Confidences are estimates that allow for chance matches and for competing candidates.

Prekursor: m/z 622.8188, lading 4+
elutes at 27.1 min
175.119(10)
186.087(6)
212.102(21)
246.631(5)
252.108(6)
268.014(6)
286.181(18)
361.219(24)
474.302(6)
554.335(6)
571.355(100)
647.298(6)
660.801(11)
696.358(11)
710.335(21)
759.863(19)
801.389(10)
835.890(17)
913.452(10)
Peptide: NAVHNATTATSDHVVTSPNPLSVR (confidence 0.90)
Mods: none; Elemental formula: C104H170N34O37; Monoisotopic mass: 2487.2466 Da; Share of listed intensity explained: 81%; Precursor neutral mass: 2487.246 Da
Interpreted peaks: 175.119 y1 | 186.087 b2 | 212.102 internal PN | 252.108 internal HN | 286.181 y5^2 | 361.219 y3 | 474.302 y4 | 571.355 y5 | 660.801 b13^2 | 710.335 b14^2 | 759.863 b15^2 | 801.389 b16-H2O^2

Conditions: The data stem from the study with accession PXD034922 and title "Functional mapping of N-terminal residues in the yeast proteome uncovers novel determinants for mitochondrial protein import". Biological source: Saccharomyces cerevisiae. Sample conditions: strain: BY4741; material: cells; genotype: ARD1-protein A tagged; treatment: bait Ard1p (NatA); extract: IgG affinity purification of translating ribosomes (sel-TRAP). enzyme=trypsin. Fragment spectra were generated by HCD and measured on Q Exactive.